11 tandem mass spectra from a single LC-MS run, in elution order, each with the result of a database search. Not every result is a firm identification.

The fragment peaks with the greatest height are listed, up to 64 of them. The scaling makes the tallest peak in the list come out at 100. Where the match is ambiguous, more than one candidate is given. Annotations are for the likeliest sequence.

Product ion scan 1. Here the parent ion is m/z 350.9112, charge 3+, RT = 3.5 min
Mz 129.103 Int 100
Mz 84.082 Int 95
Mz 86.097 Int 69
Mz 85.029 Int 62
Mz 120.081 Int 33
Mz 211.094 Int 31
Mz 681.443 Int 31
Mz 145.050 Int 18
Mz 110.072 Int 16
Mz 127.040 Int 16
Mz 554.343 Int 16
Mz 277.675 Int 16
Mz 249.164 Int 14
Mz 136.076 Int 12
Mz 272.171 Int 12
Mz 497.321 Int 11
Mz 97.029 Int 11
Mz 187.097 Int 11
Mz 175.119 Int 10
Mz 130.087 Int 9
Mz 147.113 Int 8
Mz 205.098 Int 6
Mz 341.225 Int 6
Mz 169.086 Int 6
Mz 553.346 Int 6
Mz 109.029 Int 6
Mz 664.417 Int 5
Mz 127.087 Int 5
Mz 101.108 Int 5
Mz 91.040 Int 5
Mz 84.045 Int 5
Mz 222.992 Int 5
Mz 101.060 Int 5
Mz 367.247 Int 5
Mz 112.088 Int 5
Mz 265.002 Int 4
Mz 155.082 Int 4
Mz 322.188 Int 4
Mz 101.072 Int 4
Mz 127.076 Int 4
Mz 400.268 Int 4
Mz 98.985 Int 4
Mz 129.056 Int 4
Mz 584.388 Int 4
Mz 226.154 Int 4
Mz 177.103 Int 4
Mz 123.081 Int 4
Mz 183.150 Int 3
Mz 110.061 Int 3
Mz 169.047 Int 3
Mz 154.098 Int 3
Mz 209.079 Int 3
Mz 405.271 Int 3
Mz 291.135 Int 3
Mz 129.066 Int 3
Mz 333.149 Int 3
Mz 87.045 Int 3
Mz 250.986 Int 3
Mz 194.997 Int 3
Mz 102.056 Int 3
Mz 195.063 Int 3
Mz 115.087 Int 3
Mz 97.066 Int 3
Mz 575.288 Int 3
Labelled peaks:
147.113  y1+ +K
584.388  y5+
681.443  y6+ +P
341.225  y6++
405.271  y7++ +K
129.103  y1-H2O+
130.087  y1-NH3+
664.417  y6-NH3+
84.082  immonium K-NH3
86.097  immonium L/I
101.108  immonium K
112.088  immonium R-NH3
Top candidate: LKKPLRPAK (0.99)
Calculated monoisotopic mass: 1049.7073 Da
Precursor mass error: +4.2 ppm
Protein match: Anthranilate synthase component 1 (trpE, A0A0K2GCN8)

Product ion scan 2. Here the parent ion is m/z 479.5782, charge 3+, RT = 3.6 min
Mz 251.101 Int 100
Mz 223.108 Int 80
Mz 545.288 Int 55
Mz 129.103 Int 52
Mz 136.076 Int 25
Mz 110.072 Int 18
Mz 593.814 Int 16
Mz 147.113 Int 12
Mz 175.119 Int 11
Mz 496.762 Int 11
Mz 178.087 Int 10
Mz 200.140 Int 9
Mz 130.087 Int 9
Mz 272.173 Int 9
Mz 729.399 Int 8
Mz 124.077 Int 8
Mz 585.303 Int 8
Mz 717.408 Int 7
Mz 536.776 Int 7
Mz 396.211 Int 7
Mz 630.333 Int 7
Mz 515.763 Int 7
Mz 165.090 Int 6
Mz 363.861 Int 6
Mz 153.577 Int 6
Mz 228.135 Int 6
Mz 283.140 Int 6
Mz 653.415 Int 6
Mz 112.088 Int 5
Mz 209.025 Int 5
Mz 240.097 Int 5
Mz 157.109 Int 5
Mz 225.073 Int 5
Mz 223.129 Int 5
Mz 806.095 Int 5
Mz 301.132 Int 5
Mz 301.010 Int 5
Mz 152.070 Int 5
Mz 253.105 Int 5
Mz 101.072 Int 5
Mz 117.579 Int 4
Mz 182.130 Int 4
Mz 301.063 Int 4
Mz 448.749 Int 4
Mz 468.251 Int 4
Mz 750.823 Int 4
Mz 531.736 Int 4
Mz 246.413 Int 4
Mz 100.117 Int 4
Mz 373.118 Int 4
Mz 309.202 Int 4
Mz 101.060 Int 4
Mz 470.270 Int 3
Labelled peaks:
175.119  y1+ +R
272.173  y2+ +P
468.251  y8++
496.762  y9++ +G
545.288  y10++ +P
363.861  y10+++
593.814  y11++ +P
396.211  y11+++
251.101  b2+ +SY
157.109  y1-H2O+
536.776  y10-NH3++
585.303  y11-NH3++
223.108  a2+
283.140  int(PGQ)
101.072  immonium Q
110.072  immonium H
112.088  immonium R-NH3
136.076  immonium Y
Top candidate: SYPPGQHGQGRPR (0.99)
Calculated monoisotopic mass: 1435.7069 Da
Precursor mass error: +4.1 ppm
Protein match: Small ribosomal subunit protein uS4 (rpsD, A0A0K2G9P3)

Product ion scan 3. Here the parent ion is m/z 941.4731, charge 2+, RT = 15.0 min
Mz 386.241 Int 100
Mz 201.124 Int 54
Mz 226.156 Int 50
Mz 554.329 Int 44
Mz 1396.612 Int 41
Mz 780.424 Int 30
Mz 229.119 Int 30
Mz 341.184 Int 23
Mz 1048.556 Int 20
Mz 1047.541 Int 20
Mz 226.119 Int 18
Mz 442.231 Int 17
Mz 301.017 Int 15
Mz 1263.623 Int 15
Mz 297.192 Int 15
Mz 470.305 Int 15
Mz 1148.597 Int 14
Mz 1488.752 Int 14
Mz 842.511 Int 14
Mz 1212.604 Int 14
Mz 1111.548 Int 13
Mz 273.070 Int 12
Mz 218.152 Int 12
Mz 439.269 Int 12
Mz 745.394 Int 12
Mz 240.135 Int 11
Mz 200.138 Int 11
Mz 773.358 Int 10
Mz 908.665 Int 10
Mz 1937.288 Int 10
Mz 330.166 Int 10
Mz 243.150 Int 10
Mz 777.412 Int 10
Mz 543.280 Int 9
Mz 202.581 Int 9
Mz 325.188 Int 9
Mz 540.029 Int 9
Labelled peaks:
218.152  y2+ +AK
386.241  y4+ +PA
554.329  y6+ +PA
780.424  y8+ +PE
1111.548  y11+ +PSM[Oxidation]
1212.604  y12+ +T
229.119  b2+ +DL
330.166  b3+ +T
200.138  y2-H2O+
1148.597  y12-CH4SO+
1263.623  y13-CH4SO+
201.124  a2+
226.156  int(PK)
240.135  int(APA)
341.184  int(PKD)
442.231  int(TPKD)
Top candidate: DLTPKDTPSM[Oxidation]PEPAPAAK (0.90)
Calculated monoisotopic mass: 1880.9190 Da
Precursor mass error: +6.7 ppm
Protein match: LysM domain-containing protein (NITMOv2_2298, A0A0K2GCW8)

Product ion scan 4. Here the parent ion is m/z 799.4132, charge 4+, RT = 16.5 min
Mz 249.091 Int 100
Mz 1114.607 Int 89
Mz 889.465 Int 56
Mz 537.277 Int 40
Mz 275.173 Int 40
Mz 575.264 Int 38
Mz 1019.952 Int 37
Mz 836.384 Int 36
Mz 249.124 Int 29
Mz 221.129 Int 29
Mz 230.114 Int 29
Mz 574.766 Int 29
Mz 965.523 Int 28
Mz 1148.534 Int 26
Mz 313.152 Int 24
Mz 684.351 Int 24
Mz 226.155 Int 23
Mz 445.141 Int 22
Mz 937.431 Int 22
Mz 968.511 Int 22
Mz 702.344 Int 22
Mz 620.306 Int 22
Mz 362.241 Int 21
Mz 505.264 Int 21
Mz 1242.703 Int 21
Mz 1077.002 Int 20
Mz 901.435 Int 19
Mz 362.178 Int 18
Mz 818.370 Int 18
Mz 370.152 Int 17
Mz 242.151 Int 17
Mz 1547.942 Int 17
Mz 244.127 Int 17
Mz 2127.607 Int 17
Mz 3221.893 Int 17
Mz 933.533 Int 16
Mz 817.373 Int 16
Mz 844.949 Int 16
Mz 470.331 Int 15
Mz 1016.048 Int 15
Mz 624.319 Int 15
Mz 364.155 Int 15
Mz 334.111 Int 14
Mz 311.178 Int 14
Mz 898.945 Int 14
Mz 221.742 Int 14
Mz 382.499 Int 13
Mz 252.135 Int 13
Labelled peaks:
362.241  y3+ +SKK
889.465  y8+
1114.607  y10+ +PK
1242.703  y11+ +K
844.949  y15++
965.523  y17++ +LQ
249.124  b2+ +FT
364.155  b3+ +D
620.306  b5+ +KQ
836.384  b7+ +SE
937.431  b8+ +T
818.370  b7-H2O+
1148.534  b10-H2O+
574.766  b10-H2O++
575.264  b10-NH3++
221.129  a2+
226.155  int(KP)
230.114  int(TQ)
242.151  int(LQ)
Top candidate: FTDKQSETQTVLQM[Oxidation]ADLKPKPATEESKK (0.90)
Calculated monoisotopic mass: 3193.6177 Da
Precursor mass error: +1.9 ppm
Protein match: Putative Nitrite oxidoreductase, cytochrome c containing membrane subunit (NITMOv2_3640, A0A0K2GHE3)

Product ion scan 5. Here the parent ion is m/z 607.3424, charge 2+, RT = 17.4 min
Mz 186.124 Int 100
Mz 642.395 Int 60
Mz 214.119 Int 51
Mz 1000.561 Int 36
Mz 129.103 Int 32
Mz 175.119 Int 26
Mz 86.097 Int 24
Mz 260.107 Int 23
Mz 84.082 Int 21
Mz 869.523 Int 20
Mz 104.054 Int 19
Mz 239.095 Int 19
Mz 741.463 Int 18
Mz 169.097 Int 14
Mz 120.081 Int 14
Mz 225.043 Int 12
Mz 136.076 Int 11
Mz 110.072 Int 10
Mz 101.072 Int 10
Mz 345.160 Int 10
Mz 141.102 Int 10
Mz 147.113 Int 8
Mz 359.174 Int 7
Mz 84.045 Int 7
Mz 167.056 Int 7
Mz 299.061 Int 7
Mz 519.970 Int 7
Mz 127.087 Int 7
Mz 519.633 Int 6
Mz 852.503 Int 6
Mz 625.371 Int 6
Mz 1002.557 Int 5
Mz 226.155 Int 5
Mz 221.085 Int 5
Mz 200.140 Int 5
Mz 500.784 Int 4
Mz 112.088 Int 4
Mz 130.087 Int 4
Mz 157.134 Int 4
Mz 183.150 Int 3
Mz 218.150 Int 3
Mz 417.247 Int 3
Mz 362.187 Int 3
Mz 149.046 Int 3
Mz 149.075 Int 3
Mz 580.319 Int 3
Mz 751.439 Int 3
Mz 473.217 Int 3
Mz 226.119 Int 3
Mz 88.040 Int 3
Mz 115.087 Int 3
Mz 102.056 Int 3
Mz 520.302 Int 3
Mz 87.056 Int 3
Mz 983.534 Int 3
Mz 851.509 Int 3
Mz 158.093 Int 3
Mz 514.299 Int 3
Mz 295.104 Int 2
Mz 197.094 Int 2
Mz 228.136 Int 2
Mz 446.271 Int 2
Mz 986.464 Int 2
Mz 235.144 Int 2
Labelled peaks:
175.119  y1+ +R
417.247  y3+ +LE
642.395  y5+ +PK
741.463  y6+ +V
869.523  y7+ +Q
1000.561  y8+ +M
500.784  y8++
214.119  b2+ +NV
345.160  b3+ +M
473.217  b4+ +Q
158.093  y1-NH3+
625.371  y5-NH3+
851.509  y7-H2O+
852.503  y7-NH3+
983.534  y8-NH3+
197.094  b2-NH3+
87.056  a1+
186.124  a2+
200.140  int(QV-CO)
226.155  int(PK)
228.136  int(QV)
260.107  int(MQ)
359.174  int(VMQ)
84.045  immonium E-H2O
84.082  immonium K-NH3
86.097  immonium L/I
101.072  immonium Q
102.056  immonium E
104.054  immonium M
112.088  immonium R-NH3
Top candidate: NVMQVPKLER (0.99)
Calculated monoisotopic mass: 1212.6649 Da
Precursor mass error: +4.4 ppm
Protein match: Large ribosomal subunit protein uL5 (rplE, A0A0K2G9J7)

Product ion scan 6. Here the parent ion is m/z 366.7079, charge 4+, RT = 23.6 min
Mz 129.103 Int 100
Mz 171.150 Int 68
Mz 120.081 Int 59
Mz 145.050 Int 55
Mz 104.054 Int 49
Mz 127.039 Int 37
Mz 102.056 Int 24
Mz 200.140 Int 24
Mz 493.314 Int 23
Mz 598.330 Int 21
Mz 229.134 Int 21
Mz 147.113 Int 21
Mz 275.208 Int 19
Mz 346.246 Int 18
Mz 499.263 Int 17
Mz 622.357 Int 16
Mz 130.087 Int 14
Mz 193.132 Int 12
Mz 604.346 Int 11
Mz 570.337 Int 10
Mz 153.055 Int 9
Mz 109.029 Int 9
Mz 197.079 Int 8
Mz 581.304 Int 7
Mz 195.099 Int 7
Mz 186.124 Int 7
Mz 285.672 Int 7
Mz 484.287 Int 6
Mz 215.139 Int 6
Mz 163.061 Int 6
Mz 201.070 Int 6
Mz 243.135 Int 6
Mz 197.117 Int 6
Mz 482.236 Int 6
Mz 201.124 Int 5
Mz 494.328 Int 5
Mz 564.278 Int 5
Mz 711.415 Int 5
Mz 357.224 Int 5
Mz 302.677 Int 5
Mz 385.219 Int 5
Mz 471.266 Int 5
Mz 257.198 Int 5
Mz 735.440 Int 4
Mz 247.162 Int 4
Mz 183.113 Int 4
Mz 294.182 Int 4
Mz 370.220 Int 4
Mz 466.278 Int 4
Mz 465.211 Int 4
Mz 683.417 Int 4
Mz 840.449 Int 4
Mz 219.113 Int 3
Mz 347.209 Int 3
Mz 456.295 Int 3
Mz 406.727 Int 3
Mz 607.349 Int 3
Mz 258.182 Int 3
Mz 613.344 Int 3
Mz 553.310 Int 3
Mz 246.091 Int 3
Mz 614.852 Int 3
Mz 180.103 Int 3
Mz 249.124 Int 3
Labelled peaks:
147.113  y1+ +K
275.208  y2+ +K
346.246  y3+ +A
493.314  y4+ +F
247.162  y4++
622.357  y5+ +E
735.440  y6+ +L
246.091  b2+ +MN
129.103  y1-H2O+
130.087  y1-NH3+
257.198  y2-H2O+
258.182  y2-NH3+
604.346  y5-H2O+
302.677  y5-H2O++
347.209  int(FAK)
370.220  int(NVR)
385.219  int(VRE)
484.287  int(VREV)
499.263  int(NVRE)
102.056  immonium E
104.054  immonium M
120.081  immonium F
Top candidate: MNVREVLEFAKK (0.99)
Calculated monoisotopic mass: 1462.7966 Da
Precursor mass error: +4.0 ppm
Protein match: Glutamine synthetase (glnA, A0A0K2G9R8)

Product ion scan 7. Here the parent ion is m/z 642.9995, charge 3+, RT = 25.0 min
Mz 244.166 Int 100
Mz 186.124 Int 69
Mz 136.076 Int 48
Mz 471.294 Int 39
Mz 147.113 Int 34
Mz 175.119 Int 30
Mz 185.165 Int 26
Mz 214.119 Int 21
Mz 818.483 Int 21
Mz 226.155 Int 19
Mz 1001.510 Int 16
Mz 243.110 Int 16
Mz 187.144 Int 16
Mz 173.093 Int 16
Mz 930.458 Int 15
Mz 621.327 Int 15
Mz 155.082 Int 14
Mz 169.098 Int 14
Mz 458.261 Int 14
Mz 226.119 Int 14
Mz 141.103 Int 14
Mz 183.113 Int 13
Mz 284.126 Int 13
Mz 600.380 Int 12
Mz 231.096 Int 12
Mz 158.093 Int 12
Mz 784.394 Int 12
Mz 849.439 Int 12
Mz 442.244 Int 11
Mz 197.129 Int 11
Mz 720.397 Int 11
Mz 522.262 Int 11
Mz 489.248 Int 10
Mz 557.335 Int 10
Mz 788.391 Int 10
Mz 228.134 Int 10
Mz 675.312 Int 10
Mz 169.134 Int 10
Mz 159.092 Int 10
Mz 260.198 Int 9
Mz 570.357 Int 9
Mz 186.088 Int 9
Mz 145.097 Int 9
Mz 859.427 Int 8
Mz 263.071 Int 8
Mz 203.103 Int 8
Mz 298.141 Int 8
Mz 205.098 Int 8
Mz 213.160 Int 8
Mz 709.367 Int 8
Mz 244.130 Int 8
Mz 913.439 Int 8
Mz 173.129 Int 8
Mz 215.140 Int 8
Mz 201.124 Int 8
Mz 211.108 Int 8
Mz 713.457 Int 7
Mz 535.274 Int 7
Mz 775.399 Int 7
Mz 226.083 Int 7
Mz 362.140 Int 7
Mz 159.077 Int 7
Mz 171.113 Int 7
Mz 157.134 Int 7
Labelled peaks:
147.113  y1+ +K
244.166  y2+ +P
600.380  y6+
713.457  y7+ +L
226.155  y2-H2O+
159.092  immonium W
Top candidate: DGFHNWNASGKLGVSLPK (0.60)
Likely interfering peptide: VRADKNVNAGFNAATEEYVDM[Oxidation]IK [z=4] - y2+ 260.198, b4+ 442.244, y4+ 522.262, y5+ 621.327, y6+ 784.394, y7+ 913.439

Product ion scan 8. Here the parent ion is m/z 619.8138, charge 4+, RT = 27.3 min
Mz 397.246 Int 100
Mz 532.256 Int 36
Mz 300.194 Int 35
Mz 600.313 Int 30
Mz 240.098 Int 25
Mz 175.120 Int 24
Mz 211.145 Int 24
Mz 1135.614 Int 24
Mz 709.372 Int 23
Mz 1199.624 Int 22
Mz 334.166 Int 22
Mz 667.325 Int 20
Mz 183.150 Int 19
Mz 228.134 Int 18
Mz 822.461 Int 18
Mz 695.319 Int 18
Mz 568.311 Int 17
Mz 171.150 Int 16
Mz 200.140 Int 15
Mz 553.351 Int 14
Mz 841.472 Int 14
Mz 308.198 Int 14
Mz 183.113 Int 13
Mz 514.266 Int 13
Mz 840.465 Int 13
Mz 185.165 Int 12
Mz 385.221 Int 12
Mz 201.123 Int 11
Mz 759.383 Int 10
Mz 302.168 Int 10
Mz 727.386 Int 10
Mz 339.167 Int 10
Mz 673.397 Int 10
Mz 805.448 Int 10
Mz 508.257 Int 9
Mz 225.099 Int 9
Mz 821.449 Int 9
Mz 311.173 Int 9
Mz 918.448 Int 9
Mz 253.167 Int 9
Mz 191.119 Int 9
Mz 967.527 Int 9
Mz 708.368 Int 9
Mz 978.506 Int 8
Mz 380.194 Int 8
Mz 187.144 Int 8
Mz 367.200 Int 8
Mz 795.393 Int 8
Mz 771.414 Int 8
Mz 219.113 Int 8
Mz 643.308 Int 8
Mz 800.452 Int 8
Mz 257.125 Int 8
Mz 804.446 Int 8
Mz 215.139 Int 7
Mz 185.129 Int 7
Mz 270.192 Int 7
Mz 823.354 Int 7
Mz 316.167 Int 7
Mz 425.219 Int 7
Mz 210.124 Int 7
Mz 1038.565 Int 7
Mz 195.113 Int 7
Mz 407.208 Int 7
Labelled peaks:
367.200  y3+ +GYK
514.266  y4+ +F
643.308  y5+ +E
771.414  y6+ +K
918.448  y7+ +M[Oxidation]
1199.624  y10+ +PAL
600.313  y10++
270.192  b2+ +LR
385.221  b3+ +D
532.256  b4+ +M[Oxidation]
695.319  b5+ +Y
967.527  y8-CH4SO+
1038.565  y9-CH4SO+
1135.614  y10-CH4SO+
568.311  y10-CH4SO++
253.167  b2-NH3+
759.383  b6-CH4SO+
667.325  a5+
Top candidate: LRDM[Oxidation]YQQQVVPALM[Oxidation]KEFGYK (0.99)
Calculated monoisotopic mass: 2475.2290 Da
Precursor mass error: -1.2 ppm
Protein match: Large ribosomal subunit protein uL5 (rplE, A0A0K2G9J7)

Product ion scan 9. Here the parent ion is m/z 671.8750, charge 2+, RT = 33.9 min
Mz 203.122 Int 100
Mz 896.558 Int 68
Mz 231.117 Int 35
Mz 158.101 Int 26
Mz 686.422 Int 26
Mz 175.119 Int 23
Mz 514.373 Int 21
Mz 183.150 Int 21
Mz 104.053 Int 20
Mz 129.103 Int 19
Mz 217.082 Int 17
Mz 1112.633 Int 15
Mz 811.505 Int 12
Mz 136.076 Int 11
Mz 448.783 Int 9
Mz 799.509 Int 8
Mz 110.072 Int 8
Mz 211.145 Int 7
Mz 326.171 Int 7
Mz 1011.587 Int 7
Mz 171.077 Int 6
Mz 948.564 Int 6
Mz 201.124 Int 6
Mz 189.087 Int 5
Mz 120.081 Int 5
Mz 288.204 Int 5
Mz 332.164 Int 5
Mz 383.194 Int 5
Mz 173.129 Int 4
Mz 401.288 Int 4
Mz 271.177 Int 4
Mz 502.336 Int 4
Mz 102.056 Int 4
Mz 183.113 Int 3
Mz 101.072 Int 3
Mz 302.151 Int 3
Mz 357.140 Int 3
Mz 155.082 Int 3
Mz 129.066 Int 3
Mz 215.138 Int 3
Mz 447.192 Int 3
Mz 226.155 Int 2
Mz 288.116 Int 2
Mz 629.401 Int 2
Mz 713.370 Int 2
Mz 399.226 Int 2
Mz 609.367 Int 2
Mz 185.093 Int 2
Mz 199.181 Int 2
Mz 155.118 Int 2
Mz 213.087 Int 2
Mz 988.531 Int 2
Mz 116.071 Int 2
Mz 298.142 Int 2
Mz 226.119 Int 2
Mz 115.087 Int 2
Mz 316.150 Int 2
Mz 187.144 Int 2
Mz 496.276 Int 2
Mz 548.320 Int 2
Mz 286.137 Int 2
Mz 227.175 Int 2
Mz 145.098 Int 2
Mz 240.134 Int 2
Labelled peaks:
175.119  y1+ +R
288.204  y2+ +I
401.288  y3+ +L
514.373  y4+ +L
629.401  y5+ +D
686.422  y6+ +G
799.509  y7+ +I
896.558  y8+ +P
448.783  y8++
1011.587  y9+ +D
1112.633  y10+ +T
231.117  b2+ +MV
332.164  b3+ +T
447.192  b4+ +D
271.177  y2-NH3+
203.122  a2+
173.129  int(VT-CO)
183.113  int(VT-H2O)
183.150  int(PI-CO)
185.093  int(DP-CO)
189.087  int(TD-CO)
199.181  int(LL-CO)
201.124  int(VT)
211.145  int(PI)
213.087  int(DP)
217.082  int(TD)
227.175  int(LL)
298.142  int(VTD-H2O)
316.150  int(VTD)
326.171  int(DPI)
383.194  int(DPIG)
399.226  int(IGDL)
496.276  int(PIGDL)
104.053  immonium M
Top candidate: MVTDPIGDLLIR (0.99)
Calculated monoisotopic mass: 1341.7326 Da
Precursor mass error: +2.1 ppm
Protein match: Small ribosomal subunit protein uS8 (rpsH, A0A0K2G9M0)

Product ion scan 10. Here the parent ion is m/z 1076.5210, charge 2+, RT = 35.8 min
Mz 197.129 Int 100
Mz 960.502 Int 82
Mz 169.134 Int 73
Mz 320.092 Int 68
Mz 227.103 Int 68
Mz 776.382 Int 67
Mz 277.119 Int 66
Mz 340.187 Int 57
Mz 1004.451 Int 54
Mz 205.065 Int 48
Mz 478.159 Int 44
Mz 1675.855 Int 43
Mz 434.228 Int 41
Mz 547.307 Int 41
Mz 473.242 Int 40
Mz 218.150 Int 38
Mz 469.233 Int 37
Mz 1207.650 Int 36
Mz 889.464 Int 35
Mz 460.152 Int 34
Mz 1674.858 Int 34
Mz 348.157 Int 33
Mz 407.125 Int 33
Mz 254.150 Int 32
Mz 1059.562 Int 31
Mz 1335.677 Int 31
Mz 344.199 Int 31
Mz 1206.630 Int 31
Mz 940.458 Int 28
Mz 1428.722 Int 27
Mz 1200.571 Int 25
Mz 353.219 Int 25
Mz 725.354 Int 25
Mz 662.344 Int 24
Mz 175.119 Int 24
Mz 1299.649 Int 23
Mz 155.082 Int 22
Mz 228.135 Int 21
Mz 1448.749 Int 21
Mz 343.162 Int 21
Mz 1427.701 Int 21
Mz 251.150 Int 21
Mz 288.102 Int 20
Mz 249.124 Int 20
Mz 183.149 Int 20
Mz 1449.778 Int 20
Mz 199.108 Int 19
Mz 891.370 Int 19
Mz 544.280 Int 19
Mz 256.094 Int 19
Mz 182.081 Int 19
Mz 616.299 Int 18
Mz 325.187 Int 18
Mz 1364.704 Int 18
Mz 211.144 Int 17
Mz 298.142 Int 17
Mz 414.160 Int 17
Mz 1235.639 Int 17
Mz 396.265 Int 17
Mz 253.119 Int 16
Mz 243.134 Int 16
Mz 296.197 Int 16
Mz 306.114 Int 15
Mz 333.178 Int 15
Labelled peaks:
218.150  y2+ +AK
333.178  y3+ +D
434.228  y4+ +T
547.307  y5+ +L
662.344  y6+ +D
776.382  y7+ +N
889.464  y8+ +I
960.502  y9+ +A
1059.562  y10+ +V
1206.630  y11+ +F
1335.677  y12+ +E
1448.749  y13+ +L
1674.858  y15+ +PE
306.114  b3+ +ASM[Oxidation]
478.159  b5+ +GD
288.102  b3-H2O+
414.160  b5-CH4SO+
460.152  b5-H2O+
320.092  int(M[Oxidation]GD)
340.187  int(PEL)
343.162  int(IND)
407.125  int(SM[Oxidation]GD)
469.233  int(PELE)
616.299  int(PELEF)
1675.855  y15+ 13C
Top candidate: ASM[Oxidation]GDPELEFVAINDLTDAK (0.90)
Calculated monoisotopic mass: 2151.0042 Da
Precursor mass error: +10.8 ppm
Protein match: Glyceraldehyde-3-phosphate dehydrogenase (gapA, A0A0K2G8Y1)

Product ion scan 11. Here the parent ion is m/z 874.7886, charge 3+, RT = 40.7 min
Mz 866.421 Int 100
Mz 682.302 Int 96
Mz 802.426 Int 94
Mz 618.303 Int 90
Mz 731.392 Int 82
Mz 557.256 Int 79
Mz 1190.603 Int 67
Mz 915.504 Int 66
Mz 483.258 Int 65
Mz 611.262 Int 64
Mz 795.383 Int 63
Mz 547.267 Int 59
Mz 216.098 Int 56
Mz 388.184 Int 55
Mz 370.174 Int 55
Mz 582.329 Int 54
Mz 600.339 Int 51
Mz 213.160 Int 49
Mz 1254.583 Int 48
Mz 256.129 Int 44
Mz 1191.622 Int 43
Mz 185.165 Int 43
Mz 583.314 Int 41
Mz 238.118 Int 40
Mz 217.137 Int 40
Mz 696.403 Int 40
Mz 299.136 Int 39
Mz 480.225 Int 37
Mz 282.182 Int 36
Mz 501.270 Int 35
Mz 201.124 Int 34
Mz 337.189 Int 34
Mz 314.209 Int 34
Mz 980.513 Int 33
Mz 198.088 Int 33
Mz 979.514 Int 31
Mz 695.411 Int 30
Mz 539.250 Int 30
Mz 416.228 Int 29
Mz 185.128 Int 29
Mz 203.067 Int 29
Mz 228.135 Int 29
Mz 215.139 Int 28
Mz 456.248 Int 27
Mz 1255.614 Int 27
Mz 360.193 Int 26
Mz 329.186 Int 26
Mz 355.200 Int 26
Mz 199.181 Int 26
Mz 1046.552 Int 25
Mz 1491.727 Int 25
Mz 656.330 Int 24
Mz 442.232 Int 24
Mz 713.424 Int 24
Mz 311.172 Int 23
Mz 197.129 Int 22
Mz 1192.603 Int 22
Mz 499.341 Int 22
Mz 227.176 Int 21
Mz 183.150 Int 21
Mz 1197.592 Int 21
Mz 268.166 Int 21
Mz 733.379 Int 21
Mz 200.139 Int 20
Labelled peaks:
480.225  y4+
611.262  y5+ +M
682.302  y6+ +A
795.383  y7+ +L
866.421  y8+ +A
979.514  y9+ +I
1197.592  y11+ +SM
1254.583  y12+ +G
388.184  b4+
501.270  b5+ +L
600.339  b6+ +V
713.424  b7+ +L
416.228  y4-CH4SO+
618.303  y6-CH4SO+
731.392  y7-CH4SO+
802.426  y8-CH4SO+
1046.552  y10-CH4SO+
547.267  y10-NH3++
1190.603  y12-CH4SO+
1491.727  y15-CH4SO+
370.174  b4-H2O+
483.258  b5-H2O+
582.329  b6-H2O+
583.314  b6-NH3+
695.411  b7-H2O+
696.403  b7-NH3+
238.118  int(PAS-H2O)
256.129  int(PAS)
282.182  int(LPA)
311.172  int(NTL-H2O)
314.209  int(TLV)
329.186  int(NTL)
355.200  int(PASV)
442.232  int(PASVS)
557.256  int(PASVSD)
980.513  y9+ 13C
Top candidate: ATNTLVLPASVSDVGSMIALAMSAM[Oxidation]R (0.90)
Calculated monoisotopic mass: 2621.3227 Da
Precursor mass error: +8.1 ppm
Protein match: Stomatin-like protein 2 (Stoml, A0A0K2GK56)

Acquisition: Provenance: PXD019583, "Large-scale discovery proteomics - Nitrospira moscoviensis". The specimen is from Nitrospira moscoviensis. Recorded for this sample: strain: M-1; genome: NZ_CP011801.1; material: cells; medium: NOB mineral salts medium with nitrite; setting: membrane bioreactor, steady state; extract: membrane protein fraction (DDM solubilised). Protein digestion was performed with trypsin. The peptides were measured on Q Exactive.